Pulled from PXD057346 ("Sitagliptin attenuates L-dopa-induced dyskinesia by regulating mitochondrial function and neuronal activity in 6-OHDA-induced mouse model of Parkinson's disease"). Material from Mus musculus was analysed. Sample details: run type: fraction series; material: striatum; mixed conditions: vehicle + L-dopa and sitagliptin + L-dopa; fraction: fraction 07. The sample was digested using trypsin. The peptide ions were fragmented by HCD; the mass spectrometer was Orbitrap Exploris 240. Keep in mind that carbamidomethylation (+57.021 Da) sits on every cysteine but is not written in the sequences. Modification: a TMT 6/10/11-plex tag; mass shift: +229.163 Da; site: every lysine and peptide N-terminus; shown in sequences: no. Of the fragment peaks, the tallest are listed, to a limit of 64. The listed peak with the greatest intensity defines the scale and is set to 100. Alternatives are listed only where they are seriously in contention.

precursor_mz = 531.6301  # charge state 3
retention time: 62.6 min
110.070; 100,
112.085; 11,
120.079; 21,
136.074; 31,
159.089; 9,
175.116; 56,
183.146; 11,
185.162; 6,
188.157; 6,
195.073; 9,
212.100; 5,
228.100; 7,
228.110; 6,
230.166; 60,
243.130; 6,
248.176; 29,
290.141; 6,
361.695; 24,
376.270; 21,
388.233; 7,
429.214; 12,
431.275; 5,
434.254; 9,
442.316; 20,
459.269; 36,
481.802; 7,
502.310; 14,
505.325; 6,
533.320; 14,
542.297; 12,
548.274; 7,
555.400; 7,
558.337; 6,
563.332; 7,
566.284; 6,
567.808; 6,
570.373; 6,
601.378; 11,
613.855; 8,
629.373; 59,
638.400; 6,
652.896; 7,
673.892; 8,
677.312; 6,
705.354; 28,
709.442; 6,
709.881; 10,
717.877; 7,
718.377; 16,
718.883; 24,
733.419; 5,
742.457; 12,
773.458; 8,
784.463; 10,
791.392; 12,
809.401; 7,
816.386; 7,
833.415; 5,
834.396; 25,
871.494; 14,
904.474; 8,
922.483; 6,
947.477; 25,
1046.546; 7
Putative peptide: GTAAVLEYLRDR, probability 0.99
Theoretical neutral mass: 1591.8885 Da
Error: -12.6 ppm
Share of listed intensity explained: 49%
Bonds covered: 7 of 11
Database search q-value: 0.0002
Source protein: Leucine-rich repeat-containing protein 40 (Lrrc40, Q9CRC8)
Species: Mus musculus
Precursor neutral mass: 1591.868 Da
Fragment annotation: {"tag ion": 230.166, "b5": 629.373, "y1": 175.116, "b3": 459.269, "imm. Y": 136.074, "y5-NH3": 705.354, "y7-NH3": 947.477, "y6-NH3": 834.396, "y5^2": 361.695, "b7": 871.494, "y4-NH3": 542.297, "y3-NH3": 429.214, "b6": 742.457, "a5": 601.378, "imm. R-NH3": 112.085, "b11^2": 709.881, "int(YLRD)": 548.274, "b2": 388.233, "y8-NH3": 1046.546, "y2": 290.141, "y9^2": 567.808, "y6-H2O": 833.415, "a3": 431.275}